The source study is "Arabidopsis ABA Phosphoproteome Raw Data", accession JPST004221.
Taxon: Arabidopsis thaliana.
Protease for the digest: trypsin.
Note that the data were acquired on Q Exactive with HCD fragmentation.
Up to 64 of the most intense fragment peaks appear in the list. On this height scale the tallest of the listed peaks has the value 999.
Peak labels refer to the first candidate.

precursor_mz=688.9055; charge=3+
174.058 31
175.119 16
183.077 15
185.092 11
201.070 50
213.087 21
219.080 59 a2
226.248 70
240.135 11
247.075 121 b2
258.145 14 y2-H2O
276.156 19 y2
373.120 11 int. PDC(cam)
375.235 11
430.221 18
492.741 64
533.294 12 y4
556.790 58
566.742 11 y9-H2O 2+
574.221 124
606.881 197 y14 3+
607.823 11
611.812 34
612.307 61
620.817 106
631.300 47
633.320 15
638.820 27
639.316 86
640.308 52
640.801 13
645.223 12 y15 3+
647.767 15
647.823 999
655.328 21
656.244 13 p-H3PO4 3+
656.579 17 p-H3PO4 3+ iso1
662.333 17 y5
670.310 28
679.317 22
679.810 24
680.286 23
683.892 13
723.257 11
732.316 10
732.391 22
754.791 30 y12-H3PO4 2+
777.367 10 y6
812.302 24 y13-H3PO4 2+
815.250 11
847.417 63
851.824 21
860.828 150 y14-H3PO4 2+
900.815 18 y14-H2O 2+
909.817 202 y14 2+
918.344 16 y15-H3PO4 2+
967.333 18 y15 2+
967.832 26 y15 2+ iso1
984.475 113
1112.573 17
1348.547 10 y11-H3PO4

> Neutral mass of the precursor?
M = (m/z − 1.00728) × 3 = 2063.695 Da.

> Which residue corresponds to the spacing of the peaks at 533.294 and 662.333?
The step is 129.039; glutamate (E) has residue mass 129.043 and matches it.

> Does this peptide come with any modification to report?
The answer is yes: carbamidomethylation on C5 and phosphorylation on S7.

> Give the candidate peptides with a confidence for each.
- MDPDC(cam)ES(ph)EDEDEKEEK	99%